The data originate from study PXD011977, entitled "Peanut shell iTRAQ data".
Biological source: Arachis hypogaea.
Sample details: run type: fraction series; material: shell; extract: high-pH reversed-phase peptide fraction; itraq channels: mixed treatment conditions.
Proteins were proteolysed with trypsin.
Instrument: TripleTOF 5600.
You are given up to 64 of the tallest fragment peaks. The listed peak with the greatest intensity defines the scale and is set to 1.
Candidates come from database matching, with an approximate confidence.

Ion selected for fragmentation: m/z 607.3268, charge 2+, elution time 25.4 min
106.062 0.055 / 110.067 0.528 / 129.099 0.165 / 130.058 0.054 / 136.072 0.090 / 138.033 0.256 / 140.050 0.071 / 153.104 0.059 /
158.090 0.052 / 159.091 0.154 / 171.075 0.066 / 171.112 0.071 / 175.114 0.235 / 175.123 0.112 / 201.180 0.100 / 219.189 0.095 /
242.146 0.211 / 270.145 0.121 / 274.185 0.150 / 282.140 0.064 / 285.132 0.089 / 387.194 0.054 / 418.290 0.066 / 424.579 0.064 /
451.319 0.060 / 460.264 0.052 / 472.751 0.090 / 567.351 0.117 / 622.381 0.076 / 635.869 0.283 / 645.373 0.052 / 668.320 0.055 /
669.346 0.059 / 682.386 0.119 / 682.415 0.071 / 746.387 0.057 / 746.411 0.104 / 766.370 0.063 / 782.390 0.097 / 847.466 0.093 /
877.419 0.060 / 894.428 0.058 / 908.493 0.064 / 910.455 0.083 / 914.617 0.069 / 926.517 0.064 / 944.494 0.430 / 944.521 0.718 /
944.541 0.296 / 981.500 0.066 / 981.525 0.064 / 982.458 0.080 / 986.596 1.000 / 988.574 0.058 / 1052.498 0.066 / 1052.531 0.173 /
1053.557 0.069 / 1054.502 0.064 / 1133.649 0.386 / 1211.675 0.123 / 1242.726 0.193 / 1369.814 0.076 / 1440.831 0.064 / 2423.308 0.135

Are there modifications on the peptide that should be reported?
Yes, it is modified: acetylation on the N-terminus.

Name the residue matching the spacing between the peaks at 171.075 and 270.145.
That is a gap of 99.070, so it matches valine (V) (residue mass 99.068).

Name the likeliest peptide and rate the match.
(ac)-AGVPTTLEEVR
Certainty: firm, 99%

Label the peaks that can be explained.
158.09,y1-NH3
171.08,b2
242.15,a3
270.15,b3
274.19,y2
472.75,y8 2+
682.39,b7
746.41,y6
847.47,y7
944.49,y8